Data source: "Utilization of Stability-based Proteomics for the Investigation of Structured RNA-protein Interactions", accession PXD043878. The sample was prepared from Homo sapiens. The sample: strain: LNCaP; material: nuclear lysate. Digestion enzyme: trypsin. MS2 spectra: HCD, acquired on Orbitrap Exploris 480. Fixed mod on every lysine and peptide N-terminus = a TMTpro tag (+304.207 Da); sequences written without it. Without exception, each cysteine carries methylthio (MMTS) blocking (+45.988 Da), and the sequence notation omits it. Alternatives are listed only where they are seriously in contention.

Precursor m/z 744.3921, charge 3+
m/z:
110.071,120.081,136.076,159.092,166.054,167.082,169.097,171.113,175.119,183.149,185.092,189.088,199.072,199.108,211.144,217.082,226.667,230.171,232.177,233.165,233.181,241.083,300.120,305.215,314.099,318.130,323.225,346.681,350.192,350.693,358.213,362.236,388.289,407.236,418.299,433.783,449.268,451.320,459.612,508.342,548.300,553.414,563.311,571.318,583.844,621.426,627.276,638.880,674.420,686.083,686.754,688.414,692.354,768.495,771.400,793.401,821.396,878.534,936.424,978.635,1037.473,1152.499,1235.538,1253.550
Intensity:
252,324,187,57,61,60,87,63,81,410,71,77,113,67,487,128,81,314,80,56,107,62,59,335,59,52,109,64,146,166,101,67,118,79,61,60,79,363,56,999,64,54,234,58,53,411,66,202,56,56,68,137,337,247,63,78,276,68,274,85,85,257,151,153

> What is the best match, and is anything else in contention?
1. GSNEEDTDTPLFIGK (0.99)

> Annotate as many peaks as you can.
  120.081 imm. F
  171.113 internal-IG
  183.149 internal-PL-CO
  189.088 internal-DT-CO
  199.072 internal-DT-H2O
  199.108 internal-TP
  211.144 internal-PL
  217.082 internal-DT
  300.120 internal-TDT-H2O
  305.215 whole tag
  318.130 internal-TDT
  358.213 internal-PLF
  362.236 b1
  449.268 b2
  451.320 y1
  508.342 y2
  563.311 b3
  621.426 y3
  692.354 b4
  768.495 y4
  793.401 a5
  821.396 b5
  936.424 b6
  978.635 y6
  1037.473 b7
  1152.499 b8
  1235.538 b9-H2O
  1253.550 b9

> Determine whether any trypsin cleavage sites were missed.
No site was missed.

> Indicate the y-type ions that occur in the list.
y1, y2, y3, y4 and y6.

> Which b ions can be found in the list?
b1, b2, b3, b4, b5, b6, b7, b8 and b9.

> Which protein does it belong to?
Structural maintenance of chromosomes flexible hinge domain-containing protein 1 (SMCHD1, A6NHR9), residues 1543 to 1557.